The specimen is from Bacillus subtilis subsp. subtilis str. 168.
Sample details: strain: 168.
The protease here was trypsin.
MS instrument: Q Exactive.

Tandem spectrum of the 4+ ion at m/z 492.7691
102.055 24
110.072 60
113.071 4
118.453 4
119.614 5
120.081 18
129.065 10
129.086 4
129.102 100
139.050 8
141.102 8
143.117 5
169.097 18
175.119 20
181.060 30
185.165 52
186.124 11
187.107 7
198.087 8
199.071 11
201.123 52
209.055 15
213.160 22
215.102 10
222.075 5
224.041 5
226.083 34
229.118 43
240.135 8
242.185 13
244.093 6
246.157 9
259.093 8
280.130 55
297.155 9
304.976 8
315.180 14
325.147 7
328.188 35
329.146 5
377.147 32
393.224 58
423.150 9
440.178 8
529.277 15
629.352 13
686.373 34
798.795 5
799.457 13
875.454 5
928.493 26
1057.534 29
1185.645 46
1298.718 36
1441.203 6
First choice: ENVDLVIKEELGHVFAR
How sure: 99%
Modifications: none | Calculated mass: 1967.0476 Da | Intensity explained: 65% | Cleavages seen: 11 of 16 | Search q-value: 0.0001 | Source protein: Galactose-1-phosphate uridylyltransferase (galT, P39575) | Taxon: Bacillus subtilis | Observed mass: 1967.047 Da | Order taken from the database: E1-N2, V3-V6, H13-V14
Peak annotations:
175.119 → y1
246.157 → y2
393.224 → y3
629.352 → y5
315.180 → y5 2+
686.373 → y6
799.457 → y7
928.493 → y8
1057.534 → y9
529.277 → y9 2+
1185.645 → y10
1298.718 → y11
244.093 → b2
226.083 → b2-H2O
325.147 → b3-H2O
440.178 → b4-H2O
102.055 → a1
185.165 → internal-LV-CO
187.107 → internal-VD-CO
201.123 → internal-DL-CO
213.160 → internal-LV
215.102 → internal-VD
229.118 → internal-DL
242.185 → internal-IK
259.093 → internal-EE
328.188 → internal-VDL
329.146 → internal-NVD
110.072 → immonium H
120.081 → immonium F